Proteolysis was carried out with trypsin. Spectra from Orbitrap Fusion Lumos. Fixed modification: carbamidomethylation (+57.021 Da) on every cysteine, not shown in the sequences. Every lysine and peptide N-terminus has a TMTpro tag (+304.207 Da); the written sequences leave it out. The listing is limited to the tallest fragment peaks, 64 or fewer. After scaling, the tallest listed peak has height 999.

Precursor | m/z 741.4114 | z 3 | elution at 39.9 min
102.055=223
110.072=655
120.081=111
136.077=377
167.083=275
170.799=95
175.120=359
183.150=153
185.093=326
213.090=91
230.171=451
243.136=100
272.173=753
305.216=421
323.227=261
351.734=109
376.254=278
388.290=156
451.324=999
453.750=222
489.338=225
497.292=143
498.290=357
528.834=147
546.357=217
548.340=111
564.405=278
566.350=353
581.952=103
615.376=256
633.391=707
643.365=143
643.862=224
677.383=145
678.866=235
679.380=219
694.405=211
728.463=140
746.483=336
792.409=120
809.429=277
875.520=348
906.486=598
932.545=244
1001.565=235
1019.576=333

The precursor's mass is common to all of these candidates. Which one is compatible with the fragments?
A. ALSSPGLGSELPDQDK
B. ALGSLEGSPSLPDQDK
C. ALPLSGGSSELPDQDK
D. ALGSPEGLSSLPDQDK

ALGSLEGSPSLPDQDK, candidate B. Compare the matched b and y ions: 9 for A, 14 for B, 9 for C and 11 for D.

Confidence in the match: 98%
Ion assignments:
  102.055 imm. E
  167.083 int. SP-H2O
  185.093 int. SP
  213.090 int. PD
  243.136 int. LE
  305.216 tag ion
  376.254 b1
  451.324 y1
  453.750 y5^2
  489.338 b2
  546.357 b3
  548.340 y2-H2O
  566.350 y2
  615.376 b4-H2O
  633.391 b4
  677.383 y3-NH3
  694.405 y3
  728.463 b5-H2O
  746.483 b5
  792.409 y4-NH3
  809.429 y4
  875.520 b6
  906.486 y5
  932.545 b7
  1001.565 b8-H2O
  1019.576 b8